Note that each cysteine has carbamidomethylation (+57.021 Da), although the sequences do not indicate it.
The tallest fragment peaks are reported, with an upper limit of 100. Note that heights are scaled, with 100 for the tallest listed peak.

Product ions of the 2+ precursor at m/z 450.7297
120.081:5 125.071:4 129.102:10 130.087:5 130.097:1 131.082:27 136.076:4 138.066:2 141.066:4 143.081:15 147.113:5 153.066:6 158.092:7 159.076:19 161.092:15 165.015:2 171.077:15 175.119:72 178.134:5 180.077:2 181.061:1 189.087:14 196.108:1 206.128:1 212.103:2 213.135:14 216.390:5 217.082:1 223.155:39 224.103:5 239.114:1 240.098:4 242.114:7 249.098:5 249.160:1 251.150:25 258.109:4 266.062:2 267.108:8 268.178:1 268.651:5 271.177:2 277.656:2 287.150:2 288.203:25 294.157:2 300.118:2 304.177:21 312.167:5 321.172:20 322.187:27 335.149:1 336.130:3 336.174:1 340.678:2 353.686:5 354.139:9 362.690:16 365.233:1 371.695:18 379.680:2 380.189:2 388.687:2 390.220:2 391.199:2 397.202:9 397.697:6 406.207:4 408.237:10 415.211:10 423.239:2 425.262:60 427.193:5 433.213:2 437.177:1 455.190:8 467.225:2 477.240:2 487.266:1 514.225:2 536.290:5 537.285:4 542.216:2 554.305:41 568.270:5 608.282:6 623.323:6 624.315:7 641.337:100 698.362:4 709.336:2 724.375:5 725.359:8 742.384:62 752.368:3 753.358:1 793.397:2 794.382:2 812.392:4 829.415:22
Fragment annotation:
m/z 175.119: y1 +R
m/z 288.203: y2 +I
m/z 425.262: y3 +H
m/z 554.305: y4 +E
m/z 277.656: y4^2+
m/z 641.337: y5 +S
m/z 321.172: y5^2+
m/z 742.384: y6 +T
m/z 371.695: y6^2+
m/z 829.415: y7 +S
m/z 415.211: y7^2+
m/z 159.076: b2 +AS
m/z 158.092: y1-NH3
m/z 271.177: y2-NH3
m/z 408.237: y3-NH3
m/z 536.290: y4-H2O
m/z 268.651: y4-H2O^2+
m/z 623.323: y5-H2O
m/z 624.315: y5-NH3
m/z 312.167: y5-H2O^2+
m/z 724.375: y6-H2O
m/z 725.359: y6-NH3
m/z 362.690: y6-H2O^2+
m/z 812.392: y7-NH3
m/z 406.207: y7-H2O^2+
m/z 141.066: b2-H2O
m/z 242.114: b3-H2O
m/z 131.082: a2
m/z 161.092: int. ST-CO
m/z 171.077: int. ST-H2O
m/z 189.087: int. ST
m/z 217.082: int. SE
m/z 223.155: int. HI-CO
m/z 239.114: int. EH-CO
m/z 249.098: int. EH-H2O
m/z 251.150: int. HI
m/z 267.108: int. EH
m/z 336.130: int. SEH-H2O
m/z 354.139: int. SEH
m/z 455.190: int. TSEH
m/z 467.225: int. SEHI
Best candidate: ASTSEHIR
Conf.: 0.99
Mods: none | Chemical formula: C36H61N13O14 | Precursor error: -1.4 ppm | Matched intensity: 75% | Organism: Mus musculus | Measured neutral mass: 899.445 Da

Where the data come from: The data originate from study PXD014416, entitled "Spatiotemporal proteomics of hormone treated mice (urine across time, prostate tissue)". This sample is of Mus musculus origin. Experimental condition: material: prostate; treatment: untreated; time: 8 weeks. The proteins were cleaved with trypsin. Instrument = Q Exactive; fragmentation = HCD.